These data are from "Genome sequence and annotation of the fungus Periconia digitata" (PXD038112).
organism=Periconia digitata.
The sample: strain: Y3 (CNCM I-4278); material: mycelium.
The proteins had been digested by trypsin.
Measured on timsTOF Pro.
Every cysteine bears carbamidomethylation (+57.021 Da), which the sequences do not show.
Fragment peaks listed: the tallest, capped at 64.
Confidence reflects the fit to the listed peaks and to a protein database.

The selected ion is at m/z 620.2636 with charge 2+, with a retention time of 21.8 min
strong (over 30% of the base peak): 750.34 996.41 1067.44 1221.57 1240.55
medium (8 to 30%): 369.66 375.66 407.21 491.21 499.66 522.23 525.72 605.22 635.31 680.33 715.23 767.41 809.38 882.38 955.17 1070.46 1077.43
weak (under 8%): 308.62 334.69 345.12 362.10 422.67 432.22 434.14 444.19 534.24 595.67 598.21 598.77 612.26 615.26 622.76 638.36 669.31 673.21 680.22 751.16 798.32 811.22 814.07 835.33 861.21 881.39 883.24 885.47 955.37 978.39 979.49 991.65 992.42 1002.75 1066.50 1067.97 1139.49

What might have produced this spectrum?
* TAADMDIDMTR | 99%

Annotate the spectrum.
362.10 [internal DMD]; 407.21 [y3]; 522.23 [y4]; 525.72 [y9-17^2+]; 605.22 [b6]; 635.31 [y5]; 750.34 [y6]; 881.39 [y7]; 978.39 [y8-18]; 996.41 [y8]; 1067.44 [y9]

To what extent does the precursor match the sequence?
Expected m/z 620.2708; deviation -11.7 ppm.

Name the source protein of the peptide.
Cyclin-dependent kinases regulatory subunit (PDIGIT_LOCUS2164, A0A9W4XEQ1), residues 6 to 16.

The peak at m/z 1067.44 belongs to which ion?
You are looking at y9 at m/z 1067.44, which corresponds to the last 9 residues (ADMDIDMTR), charge 1+.